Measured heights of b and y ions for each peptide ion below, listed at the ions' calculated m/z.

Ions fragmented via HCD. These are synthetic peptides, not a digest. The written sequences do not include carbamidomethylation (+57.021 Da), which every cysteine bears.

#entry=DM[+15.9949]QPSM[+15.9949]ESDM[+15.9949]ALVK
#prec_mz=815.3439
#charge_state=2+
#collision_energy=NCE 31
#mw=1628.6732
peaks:
147.113 (256) "y1"
246.181 (404) "y2"
263.070 (999) "b2"
359.265 (177) "y3"
391.128 (158) "b3"
430.302 (58) "y4"
528.241 (104) "y9^2+"
575.213 (23) "b5"
577.338 (171) "y5"
620.283 (200) "y11^2+"
684.313 (110) "y12^2+"
692.365 (23) "y6"
722.248 (21) "b6"
908.439 (27) "y8"
1055.475 (109) "y9"
1142.507 (92) "y10"
1239.560 (819) "y11"

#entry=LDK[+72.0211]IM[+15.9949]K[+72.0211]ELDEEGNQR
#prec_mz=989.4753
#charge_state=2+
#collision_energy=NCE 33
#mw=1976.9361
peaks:
175.119 (172) "y1"
429.234 (999) "b3"
474.242 (318) "y4"
542.318 (80) "b4"
603.284 (186) "y5"
689.354 (78) "b5"
732.327 (272) "y6"
847.354 (453) "y7"
960.438 (456) "y8"
1018.513 (77) "b7"
1089.481 (520) "y9"
1289.597 (420) "y10"
1436.632 (482) "y11"
1549.716 (123) "y12"

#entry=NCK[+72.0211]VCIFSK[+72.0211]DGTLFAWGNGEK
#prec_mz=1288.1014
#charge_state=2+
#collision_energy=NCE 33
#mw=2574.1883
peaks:
147.113 (867) "y1"
504.241 (999) "y5"
690.321 (811) "y6"
761.358 (556) "y7"
1294.606 (460) "y12"

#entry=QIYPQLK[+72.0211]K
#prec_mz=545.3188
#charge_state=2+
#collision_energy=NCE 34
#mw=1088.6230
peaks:
147.113 (479) "y1"
242.150 (202) "b2"
343.216 (417) "y5^2+"
347.229 (537) "y2"
405.213 (45) "b3"
424.747 (72) "y6^2+"
460.313 (349) "y3"
502.266 (89) "b4"
588.372 (207) "y4"
685.424 (999) "y5"
848.488 (556) "y6"
961.572 (46) "y7"

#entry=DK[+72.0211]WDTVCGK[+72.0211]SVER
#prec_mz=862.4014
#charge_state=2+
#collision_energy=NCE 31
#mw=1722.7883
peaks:
175.119 (999) "y1"
304.162 (185) "y2"
316.150 (612) "b2"
403.230 (64) "y3"
490.262 (158) "y4"
502.230 (409) "b3"
503.753 (27) "y8^2+"
611.790 (26) "y10^2+"
690.378 (58) "y5"
704.830 (101) "y11^2+"
718.304 (92) "b5"
747.400 (305) "y6"
817.373 (12) "b6"
1034.425 (11) "b8"
1107.546 (33) "y9"
1408.653 (114) "y11"

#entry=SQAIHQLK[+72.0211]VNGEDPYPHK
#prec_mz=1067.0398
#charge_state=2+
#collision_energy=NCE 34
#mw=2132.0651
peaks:
216.098 (656) "b2"
284.172 (247) "y2"
287.135 (493) "b3"
381.224 (999) "y3"
537.278 (259) "b5"
641.341 (920) "y5"
665.337 (311) "b6"
778.421 (291) "b7"

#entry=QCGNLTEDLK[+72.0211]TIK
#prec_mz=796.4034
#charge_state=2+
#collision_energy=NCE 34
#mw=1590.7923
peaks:
147.113 (669) "y1"
260.197 (218) "y2"
346.118 (310) "b3"
361.245 (524) "y3"
561.361 (312) "y4"
674.445 (320) "y5"
789.472 (461) "y6"
918.514 (596) "y7"
1019.562 (999) "y8"
1132.646 (387) "y9"
1303.710 (483) "y11"

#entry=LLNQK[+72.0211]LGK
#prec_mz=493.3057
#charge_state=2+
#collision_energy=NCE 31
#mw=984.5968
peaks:
147.113 (122) "y1"
204.134 (227) "y2"
227.175 (282) "b2"
317.218 (146) "y3"
323.200 (20) "y5^2+"
341.218 (36) "b3"
380.222 (67) "y6^2+"
436.764 (63) "y7^2+"
469.277 (33) "b4"
517.334 (192) "y4"
645.393 (125) "y5"
669.393 (44) "b5"
759.436 (999) "y6"
782.477 (5) "b6"
839.499 (9) "b7"
872.520 (255) "y7"

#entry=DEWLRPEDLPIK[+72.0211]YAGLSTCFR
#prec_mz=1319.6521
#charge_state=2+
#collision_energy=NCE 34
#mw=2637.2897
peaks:
175.119 (309) "y1"
431.156 (154) "b3"
700.341 (228) "b5"
926.437 (220) "b7"
1041.464 (999) "b8"

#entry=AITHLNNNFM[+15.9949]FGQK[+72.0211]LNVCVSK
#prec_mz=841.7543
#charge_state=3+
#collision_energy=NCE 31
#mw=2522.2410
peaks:
147.113 (548) "y1"
185.128 (199) "b2"
234.145 (897) "y2"
333.213 (112) "y3"
423.235 (19) "b4"
439.728 (767) "b8^2+"
513.262 (655) "b9^2+"
536.319 (280) "b5"
586.779 (127) "b10^2+"
650.362 (20) "b6"
752.854 (68) "b13^2+"
819.439 (33) "y7"
852.912 (145) "b14^2+"
878.448 (999) "b8"
994.472 (25) "y16^2+"
1025.516 (220) "b9"
1172.552 (396) "b10"
1319.620 (78) "b11"
1376.642 (41) "b12"
1498.739 (73) "y12"
1504.700 (95) "b13"